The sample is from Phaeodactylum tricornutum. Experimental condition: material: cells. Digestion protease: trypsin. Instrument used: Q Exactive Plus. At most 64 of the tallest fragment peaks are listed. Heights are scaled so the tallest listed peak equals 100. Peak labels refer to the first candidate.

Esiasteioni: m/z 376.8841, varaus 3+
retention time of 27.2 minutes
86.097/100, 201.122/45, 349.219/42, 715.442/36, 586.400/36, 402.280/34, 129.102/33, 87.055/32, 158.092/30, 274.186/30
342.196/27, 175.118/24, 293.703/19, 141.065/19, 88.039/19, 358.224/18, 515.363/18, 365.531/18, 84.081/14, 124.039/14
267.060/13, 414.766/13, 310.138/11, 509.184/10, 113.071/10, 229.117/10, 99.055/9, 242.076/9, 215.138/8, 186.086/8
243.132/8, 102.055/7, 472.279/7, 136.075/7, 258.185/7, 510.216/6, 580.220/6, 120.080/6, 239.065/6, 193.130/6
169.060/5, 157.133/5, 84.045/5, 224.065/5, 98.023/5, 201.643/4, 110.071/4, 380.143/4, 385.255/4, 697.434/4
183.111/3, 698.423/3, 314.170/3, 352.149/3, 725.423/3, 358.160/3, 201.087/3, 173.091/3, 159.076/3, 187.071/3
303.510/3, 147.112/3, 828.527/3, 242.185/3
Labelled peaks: 175.12 is y1 | 274.19 is y2 | 402.28 is y3 | 201.64 is y3++ | 515.36 is y4 | 258.19 is y4++ | 586.40 is y5 | 293.70 is y5++ | 715.44 is y6 | 358.22 is y6++ | 828.53 is y7 | 414.77 is y7++ | 472.28 is y8++ | 186.09 is b2 | 385.26 is y3-NH3 | 193.13 is y3-NH3++ | 697.43 is y6-H2O | 349.22 is y6-H2O++ | 169.06 is b2-NH3 | 87.06 is a1 | 158.09 is a2 | 159.08 is int. AD-CO | 173.09 is int. EA-CO | 187.07 is int. AD | 201.09 is int. EA | 201.12 is int. DI-CO | 215.14 is int. IE-CO | 229.12 is int. DI | 242.19 is int. LK | 243.13 is int. IE | 314.17 is int. IEA | 358.16 is int. DIE | 84.05 is imm(E-H2O) | 84.08 is imm(K-NH3) | 86.10 is imm(L/I) | 88.04 is imm(D) | 102.06 is imm(E)
Proposed peptide: NADIEALKVR
Match confidence: 99%
Alternatives: nothing close
Chemical formula: C48H85N15O16
Calculated monoisotopic mass: 1127.6299 Da
Cleavages seen: 8 of 9
Taxon: Phaeodactylum tricornutum
Measured neutral mass: 1127.630 Da
Order not shown by the fragments: N1-A2